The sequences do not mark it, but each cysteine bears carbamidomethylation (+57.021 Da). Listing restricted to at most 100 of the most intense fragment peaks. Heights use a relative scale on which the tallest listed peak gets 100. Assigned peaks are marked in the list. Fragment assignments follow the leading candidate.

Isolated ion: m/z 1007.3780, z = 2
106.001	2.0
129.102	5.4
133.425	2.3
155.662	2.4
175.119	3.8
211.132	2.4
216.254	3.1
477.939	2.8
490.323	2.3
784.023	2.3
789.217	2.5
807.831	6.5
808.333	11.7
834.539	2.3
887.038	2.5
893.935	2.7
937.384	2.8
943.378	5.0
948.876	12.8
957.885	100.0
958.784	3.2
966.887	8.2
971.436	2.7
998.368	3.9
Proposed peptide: unknown
Measured neutral mass: 2012.741 Da

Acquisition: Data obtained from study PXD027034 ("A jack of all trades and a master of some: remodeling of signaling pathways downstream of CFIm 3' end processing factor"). Sample from Homo sapiens. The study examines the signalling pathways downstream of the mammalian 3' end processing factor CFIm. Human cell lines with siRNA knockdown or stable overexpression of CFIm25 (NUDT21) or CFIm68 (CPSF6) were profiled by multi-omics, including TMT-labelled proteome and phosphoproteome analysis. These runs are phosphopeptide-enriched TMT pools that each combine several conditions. Recorded for this sample: material: cultured cells (cell line). The mass spectrometer was Q Exactive HF.